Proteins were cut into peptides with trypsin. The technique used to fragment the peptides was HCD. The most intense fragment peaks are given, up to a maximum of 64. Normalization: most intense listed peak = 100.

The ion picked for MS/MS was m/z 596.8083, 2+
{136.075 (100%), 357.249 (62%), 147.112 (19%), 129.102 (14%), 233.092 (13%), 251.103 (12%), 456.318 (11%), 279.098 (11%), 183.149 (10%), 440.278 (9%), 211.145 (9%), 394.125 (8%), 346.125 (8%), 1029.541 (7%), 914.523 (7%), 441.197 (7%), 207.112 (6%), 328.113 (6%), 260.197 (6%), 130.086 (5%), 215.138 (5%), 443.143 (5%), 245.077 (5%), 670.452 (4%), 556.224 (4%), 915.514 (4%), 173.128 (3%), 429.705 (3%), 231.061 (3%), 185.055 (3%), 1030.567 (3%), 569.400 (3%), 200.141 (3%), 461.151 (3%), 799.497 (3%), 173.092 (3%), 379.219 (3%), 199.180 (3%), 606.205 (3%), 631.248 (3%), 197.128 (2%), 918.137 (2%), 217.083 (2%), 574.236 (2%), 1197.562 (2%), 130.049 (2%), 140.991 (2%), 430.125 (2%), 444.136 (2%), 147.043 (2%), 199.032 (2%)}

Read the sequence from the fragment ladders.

Since the precursor at m/z 596.8083 has charge 2+, its neutral mass is 1191.602 Da.

y ions read from the C-terminal end; the starting point is water plus a proton (19.018):
y1 147.112: +128.094 = K
y2 260.197: +113.085 = L/I
y3 357.249: +97.052 = P
y4 456.318: +99.069 = V
y5 569.400: +113.082 = L/I
y6 670.452: +101.052 = T
y7 799.497: +129.045 = E
y8 914.523: +115.026 = D
y9 1029.541: +115.018 = D
Step from the final y ion to the whole peptide (MH+): 163.07 = Y

b series, N-terminal end first, starting from the mass of a proton (1.007):
b2 279.098: +278.091 = a gap that fits D + Y, or F + M, or M + M(+15.99) (order open)
b3 394.125: +115.027 = D

We match the spectrum to YDDETIVPLK, calculated mass 1191.602 Da. The ladders do not distinguish L from I.

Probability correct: 99%
Peak assignments: y1-H2O 129.102; y1-NH3 130.086; imm. Y 136.075; y1 147.112; int(PL-CO) 183.149; int(VP) 197.128; int(PL) 211.145; int(TI) 215.138; int(DE-CO) 217.083; int(DD) 231.061; int(DE) 245.077; a2 251.103; y2 260.197; b2 279.098; int(DET-H2O) 328.113; int(DET) 346.125; y3 357.249; b3 394.125; y4 456.318; int(DDET) 461.151; y5 569.400; b5-H2O 606.205; y6 670.452; y7 799.497; y8 914.523; y9 1029.541